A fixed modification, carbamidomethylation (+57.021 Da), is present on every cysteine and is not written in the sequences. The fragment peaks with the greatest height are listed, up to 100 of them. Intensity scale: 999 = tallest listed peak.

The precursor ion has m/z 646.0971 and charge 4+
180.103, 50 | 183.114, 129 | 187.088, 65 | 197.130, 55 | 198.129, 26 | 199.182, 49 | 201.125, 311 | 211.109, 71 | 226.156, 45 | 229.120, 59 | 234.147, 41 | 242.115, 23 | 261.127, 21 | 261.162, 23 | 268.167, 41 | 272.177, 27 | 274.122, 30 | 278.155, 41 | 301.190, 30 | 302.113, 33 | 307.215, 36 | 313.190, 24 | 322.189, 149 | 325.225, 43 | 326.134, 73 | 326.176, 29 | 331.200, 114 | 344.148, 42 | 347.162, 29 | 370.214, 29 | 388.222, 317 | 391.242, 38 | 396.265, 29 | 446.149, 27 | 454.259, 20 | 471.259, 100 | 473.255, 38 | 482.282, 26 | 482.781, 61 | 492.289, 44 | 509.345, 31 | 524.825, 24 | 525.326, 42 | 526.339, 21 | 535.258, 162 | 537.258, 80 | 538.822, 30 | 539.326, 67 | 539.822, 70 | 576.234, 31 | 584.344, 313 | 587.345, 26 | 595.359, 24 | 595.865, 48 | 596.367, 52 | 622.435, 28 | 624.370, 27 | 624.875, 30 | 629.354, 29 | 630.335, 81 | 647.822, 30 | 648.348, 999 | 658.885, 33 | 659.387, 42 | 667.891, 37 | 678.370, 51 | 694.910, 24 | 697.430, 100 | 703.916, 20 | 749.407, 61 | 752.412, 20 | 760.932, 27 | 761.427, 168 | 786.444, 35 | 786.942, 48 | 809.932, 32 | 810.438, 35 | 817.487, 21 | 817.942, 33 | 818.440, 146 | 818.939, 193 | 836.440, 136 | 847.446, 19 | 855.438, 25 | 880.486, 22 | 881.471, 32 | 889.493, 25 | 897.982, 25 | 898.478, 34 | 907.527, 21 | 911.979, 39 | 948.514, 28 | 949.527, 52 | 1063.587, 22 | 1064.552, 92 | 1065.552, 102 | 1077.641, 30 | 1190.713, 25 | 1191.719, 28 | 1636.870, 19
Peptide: KPVALLM[Oxidation]HGLLGSADDWLLM[Oxidation]GPSK [99%]
Modifications: oxidation on M7 and oxidation on M20
Molecular formula: C116H189N29O33S2
Precursor error: +5.8 ppm
Source protein: Egg-specific protein (693022, Q17219)
Position in protein: 233-256
Taxon: Bombyx mori
Order taken from the database: M7-G9, G12-D16, S23-K24
Peak assignments:
y6 648.348
y4 388.222
y6-CH4SO 584.344
y7 761.427
y5 535.258
y23+++ 818.440
y3 331.200
y5-CH4SO 471.259
y7-CH4SO 697.430
y6-H2O 630.335
b2 226.156
b3 325.225
b13-NH3++ iso1 659.387
PVA internal 268.167
y2 234.147
b3-H2O 307.215
b16++ 817.942
b13-NH3++ 658.885
b5 509.345
b10++ 538.822
y4-H2O 370.214
b4 396.265
b6 622.435
b9++ 482.282
b8-NH3 889.493
b11++ 595.359
y3-H2O 313.190
GPS internal 242.115

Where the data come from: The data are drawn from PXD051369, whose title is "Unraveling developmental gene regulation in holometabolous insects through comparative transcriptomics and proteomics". Sample source (organism): Bombyx mori. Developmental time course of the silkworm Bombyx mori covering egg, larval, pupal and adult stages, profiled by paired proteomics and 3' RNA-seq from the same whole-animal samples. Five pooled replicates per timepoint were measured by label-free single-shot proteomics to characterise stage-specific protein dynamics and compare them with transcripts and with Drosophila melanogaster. Conditions of this sample: material: whole animal; time: egg, freshly laid (white); stage: egg. Digestion: trypsin. Peptides were fragmented with HCD and the spectra were recorded on Orbitrap Exploris 480.